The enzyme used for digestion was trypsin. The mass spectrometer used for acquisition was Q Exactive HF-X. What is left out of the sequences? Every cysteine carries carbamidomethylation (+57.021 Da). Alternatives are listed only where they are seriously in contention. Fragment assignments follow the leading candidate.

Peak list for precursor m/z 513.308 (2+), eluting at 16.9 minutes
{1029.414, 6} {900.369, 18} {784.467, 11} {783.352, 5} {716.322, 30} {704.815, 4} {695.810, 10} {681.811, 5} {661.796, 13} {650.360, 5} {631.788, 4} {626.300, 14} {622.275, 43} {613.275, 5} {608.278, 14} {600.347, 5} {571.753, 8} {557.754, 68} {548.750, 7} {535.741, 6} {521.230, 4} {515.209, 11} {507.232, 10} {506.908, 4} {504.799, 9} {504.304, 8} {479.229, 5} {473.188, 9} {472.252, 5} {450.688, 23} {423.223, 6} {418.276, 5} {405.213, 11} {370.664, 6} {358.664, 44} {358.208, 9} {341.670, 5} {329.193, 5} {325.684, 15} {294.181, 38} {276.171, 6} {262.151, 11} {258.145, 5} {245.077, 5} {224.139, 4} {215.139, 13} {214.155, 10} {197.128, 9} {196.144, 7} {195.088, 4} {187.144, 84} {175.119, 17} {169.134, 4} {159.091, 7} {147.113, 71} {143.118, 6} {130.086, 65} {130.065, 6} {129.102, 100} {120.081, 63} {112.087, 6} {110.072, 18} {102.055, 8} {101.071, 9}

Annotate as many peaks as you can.
147.113 -> y1 | 358.208 -> y3 | 472.252 -> y4 | 600.347 -> y5 | 784.467 -> y7 | 129.102 -> y1-18 | 130.086 -> y1-17 | 224.139 -> b2-18 | 101.071 -> a1 | 214.155 -> a2 | 504.304 -> precursor-18(2+) | 504.799 -> precursor-17(2+)

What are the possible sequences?
QLALKNPNK
Conf.: confident, 99%

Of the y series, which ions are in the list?
y1, y3, y4, y5 and y7.

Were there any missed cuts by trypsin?
The count is 1, after K5.